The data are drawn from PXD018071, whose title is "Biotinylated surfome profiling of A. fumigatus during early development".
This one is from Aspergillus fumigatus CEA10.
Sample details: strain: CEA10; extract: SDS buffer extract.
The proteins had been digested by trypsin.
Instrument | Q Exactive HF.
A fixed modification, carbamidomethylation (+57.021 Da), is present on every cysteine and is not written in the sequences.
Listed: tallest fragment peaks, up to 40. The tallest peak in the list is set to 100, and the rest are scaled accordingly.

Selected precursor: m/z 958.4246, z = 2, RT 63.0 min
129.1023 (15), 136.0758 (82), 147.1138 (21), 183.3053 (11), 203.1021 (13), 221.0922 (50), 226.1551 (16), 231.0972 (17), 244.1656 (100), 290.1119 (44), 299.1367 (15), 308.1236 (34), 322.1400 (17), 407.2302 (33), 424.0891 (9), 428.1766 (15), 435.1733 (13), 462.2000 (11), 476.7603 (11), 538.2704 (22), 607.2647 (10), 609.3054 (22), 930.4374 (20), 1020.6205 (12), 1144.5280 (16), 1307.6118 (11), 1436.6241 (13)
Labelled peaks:
y2 244.17
imm(Y) 136.08
b2 221.09
b3-H2O 290.11
b3 308.12
y3 407.23
y4 538.27
y5 609.31
y1 147.11
y8 930.44
int. TE 231.10
int. ASY 322.14
y10 1144.53
y2-H2O 226.16
y1-H2O 129.10
int. TE-CO 203.10
y12 1436.62
b5-H2O 462.20
y11 1307.61
Leading candidate: YGSATEYDVASYAMYPK (99%)
Elemental formula: C87H122N18O29S
Calculated monoisotopic mass: 1914.8346 Da
Mass error: +0.0 ppm
Share of listed intensity explained: 85%
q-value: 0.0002
Species: Aspergillus fumigatus
Observed mass: 1914.835 Da